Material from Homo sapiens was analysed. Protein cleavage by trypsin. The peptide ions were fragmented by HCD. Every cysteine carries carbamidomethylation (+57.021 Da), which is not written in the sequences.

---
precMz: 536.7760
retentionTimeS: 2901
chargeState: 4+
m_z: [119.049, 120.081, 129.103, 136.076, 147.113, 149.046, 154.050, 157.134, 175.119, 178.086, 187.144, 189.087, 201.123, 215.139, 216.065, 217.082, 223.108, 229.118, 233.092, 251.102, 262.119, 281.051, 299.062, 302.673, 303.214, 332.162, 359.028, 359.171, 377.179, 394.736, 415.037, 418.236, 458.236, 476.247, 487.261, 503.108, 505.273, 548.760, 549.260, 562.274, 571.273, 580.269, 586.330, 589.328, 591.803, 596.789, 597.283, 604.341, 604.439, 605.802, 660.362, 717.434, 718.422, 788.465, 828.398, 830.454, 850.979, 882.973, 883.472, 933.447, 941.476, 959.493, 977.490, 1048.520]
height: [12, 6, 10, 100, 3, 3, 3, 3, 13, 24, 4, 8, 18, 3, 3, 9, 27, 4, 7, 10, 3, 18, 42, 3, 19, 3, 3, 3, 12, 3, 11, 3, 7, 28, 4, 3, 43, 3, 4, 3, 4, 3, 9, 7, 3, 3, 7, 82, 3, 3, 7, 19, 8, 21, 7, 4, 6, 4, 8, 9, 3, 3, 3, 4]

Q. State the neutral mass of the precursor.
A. By the relation M = (m/z − 1.00728) × 4, M is 2143.075 Da.

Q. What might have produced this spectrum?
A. YSEGEIRFNLM[Oxidation]AIVSDRK
P(correct): 99%
Alternative assignments: none close

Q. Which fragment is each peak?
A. 147.113 [y1] | 303.214 [y2] | 418.236 [y3] | 505.273 [y4] | 604.341 [y5] | 302.673 [y5²⁺] | 717.434 [y6] | 788.465 [y7] | 394.736 [y7²⁺] | 882.973 [y15²⁺] | 251.102 [b2] | 548.760 [b9²⁺] | 129.103 [y1-H2O] | 487.261 [y4-H2O] | 586.330 [y5-H2O] | 850.979 [y15-CH4SO²⁺] | 233.092 [b2-H2O] | 596.789 [b10-NH3²⁺] | 223.108 [a2] | 189.087 [SE-CO internal] | 217.082 [SE internal] | 262.119 [FN internal] | 332.162 [LM[Oxidation]A internal] | 458.236 [VSDR internal] | 120.081 [F immonium] | 136.076 [Y immonium] | 549.260 [b9²⁺ isotope]

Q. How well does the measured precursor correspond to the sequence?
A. A theoretical m/z of 536.7756 puts the error at +0.8 ppm.